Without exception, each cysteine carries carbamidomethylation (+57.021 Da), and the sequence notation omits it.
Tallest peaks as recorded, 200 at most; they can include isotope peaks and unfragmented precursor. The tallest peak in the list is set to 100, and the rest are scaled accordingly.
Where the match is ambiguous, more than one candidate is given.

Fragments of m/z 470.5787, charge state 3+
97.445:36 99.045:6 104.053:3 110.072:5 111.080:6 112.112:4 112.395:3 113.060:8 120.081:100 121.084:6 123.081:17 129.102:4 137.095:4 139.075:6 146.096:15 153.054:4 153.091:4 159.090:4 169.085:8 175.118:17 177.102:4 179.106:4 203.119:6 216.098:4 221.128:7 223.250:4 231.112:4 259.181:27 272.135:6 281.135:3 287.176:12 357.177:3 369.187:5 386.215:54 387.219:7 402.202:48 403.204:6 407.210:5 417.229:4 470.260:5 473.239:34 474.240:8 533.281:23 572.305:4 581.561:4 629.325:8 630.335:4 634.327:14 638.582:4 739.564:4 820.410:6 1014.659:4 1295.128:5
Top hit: (+26.02)-IFDAVGFTFPNR 90%
Mods: an acetaldehyde adduct on the N-terminus
Monoisotopic mass: 1408.7139 Da
Share of listed intensity explained: 65%
Species: Mus musculus
Labelled peaks: 175.118 y1, 386.215 y3, 533.281 y4, 634.327 y5, 287.176 b2, 402.202 b3, 473.239 b4, 572.305 b5, 629.325 b6, 272.135 y2-NH3, 369.187 y3-NH3, 820.410 y7-H2O, 112.112 a1, 259.181 a2, 120.081 imm F, 121.084 imm F isotope, 387.219 y3 isotope, 403.204 b3 isotope, 474.240 b4 isotope

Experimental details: Derived from Mus musculus. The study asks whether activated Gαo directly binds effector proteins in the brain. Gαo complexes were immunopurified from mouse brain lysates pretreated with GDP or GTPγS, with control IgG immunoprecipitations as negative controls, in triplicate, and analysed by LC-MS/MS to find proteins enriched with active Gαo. Conditions of this sample: material: whole brain lysate immunoprecipitate; treatment: anti-Gαo IP, GDP; dose: 100 µM nucleotide; extract: gel plug in-gel tryptic digest. Proteolytic enzyme: trypsin. Fragment spectra were generated by HCD and measured on Q Exactive Plus.